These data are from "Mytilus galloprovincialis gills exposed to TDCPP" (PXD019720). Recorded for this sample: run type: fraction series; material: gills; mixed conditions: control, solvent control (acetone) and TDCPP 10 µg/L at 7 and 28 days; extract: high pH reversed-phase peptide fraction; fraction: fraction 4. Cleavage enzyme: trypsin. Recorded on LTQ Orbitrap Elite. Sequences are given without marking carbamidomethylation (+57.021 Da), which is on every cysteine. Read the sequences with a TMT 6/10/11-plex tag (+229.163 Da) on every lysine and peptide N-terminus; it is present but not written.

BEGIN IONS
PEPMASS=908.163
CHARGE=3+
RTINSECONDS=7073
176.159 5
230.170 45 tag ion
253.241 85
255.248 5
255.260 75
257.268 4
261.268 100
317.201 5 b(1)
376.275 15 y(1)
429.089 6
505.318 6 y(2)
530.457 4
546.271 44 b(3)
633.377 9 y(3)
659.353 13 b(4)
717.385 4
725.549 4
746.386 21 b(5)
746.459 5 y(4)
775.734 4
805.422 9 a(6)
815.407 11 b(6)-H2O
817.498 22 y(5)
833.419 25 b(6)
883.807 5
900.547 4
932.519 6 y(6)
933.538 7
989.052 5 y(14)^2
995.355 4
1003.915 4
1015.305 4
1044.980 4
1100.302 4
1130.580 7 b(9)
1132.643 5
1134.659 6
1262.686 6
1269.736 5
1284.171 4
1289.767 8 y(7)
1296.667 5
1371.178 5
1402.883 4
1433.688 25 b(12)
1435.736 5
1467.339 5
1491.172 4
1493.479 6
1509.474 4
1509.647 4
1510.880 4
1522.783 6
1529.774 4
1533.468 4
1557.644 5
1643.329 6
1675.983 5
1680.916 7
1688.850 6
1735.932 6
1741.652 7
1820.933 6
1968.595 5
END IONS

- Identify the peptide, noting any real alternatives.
  SNDLSSPLSTSDKDALQEK (prob. 99%)

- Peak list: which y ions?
  y1, y2, y3, y4, y5, y6, y7 and y14.

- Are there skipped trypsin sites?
  Yes: after K13 (1 in all).